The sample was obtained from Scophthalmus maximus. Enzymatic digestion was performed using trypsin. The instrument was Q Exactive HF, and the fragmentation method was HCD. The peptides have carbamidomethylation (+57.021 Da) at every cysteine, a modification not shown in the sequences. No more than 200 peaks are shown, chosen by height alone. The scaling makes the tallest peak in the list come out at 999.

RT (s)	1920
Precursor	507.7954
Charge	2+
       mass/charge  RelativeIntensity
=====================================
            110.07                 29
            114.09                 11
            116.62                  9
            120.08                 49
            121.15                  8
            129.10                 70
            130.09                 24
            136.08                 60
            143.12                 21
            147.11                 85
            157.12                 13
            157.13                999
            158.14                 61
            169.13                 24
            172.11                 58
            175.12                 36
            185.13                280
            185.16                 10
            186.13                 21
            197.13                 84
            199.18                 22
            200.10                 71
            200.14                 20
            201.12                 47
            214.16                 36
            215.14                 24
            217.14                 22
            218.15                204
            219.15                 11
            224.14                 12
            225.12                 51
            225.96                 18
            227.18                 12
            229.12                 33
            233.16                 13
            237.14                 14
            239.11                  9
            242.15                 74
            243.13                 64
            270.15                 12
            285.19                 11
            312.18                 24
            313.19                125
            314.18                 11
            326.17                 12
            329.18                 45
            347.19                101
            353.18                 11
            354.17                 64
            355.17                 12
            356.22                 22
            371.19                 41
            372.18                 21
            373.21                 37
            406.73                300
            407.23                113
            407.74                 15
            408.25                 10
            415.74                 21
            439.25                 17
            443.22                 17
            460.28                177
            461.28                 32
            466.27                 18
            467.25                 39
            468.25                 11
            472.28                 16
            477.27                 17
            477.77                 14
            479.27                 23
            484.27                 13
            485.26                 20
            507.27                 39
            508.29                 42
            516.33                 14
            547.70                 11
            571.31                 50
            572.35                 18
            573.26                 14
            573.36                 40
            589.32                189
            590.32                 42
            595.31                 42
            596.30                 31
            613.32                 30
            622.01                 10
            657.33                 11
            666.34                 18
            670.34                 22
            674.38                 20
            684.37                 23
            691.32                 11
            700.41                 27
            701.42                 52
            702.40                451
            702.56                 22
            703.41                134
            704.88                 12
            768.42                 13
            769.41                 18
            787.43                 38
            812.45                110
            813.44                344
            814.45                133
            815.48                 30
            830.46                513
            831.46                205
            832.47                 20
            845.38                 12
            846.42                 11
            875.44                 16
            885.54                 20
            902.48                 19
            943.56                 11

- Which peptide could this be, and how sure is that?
  AIQLELEAK
Conf.: high, 99%

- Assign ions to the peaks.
  129.10 (y1-18), 130.09 (y1-17), 147.11 (y1), 157.13 (a2), 158.14 (a2 13C), 185.13 (b2), 186.13 (b2 13C), 200.14 (y2-18), 201.12 (y2-17), 214.16 (int. IQ-28), 215.14 (int. LE-28), 218.15 (y2), 219.15 (y2 13C), 225.12 (int. LE-18), 242.15 (int. IQ), 243.13 (int. LE), 285.19 (a3), 313.19 (b3), 329.18 (y3-18), 347.19 (y3), 353.18 (int. QLE-18), 354.17 (int. ELE-18), 355.17 (int. ELE-18 13C), 356.22 (int. LEL), 371.19 (int. QLE), 372.18 (int. ELE), 406.73 (y7-18(2+)), 407.23 (y7-18(2+) 13C), 415.74 (y7(2+)), 460.28 (y4), 461.28 (y4 13C), 472.28 (y8(2+)), 484.27 (int. IQLE), 485.26 (int. LELE), 571.31 (y5-18), 589.32 (y5), 590.32 (y5 13C), 702.40 (y6), 703.41 (y6 13C), 812.45 (y7-18), 813.44 (y7-17), 830.46 (y7), 831.46 (y7 13C), 832.47 (y7 13C2)

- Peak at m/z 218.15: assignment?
  At m/z 218.15 the ion is y2, which denotes the last 2 residues (AK), charge 1+.

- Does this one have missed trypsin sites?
  None were missed.

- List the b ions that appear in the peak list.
  b2 and b3.

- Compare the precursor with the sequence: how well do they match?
  Referenced to the computed m/z of 507.7951, the error is +0.5 ppm.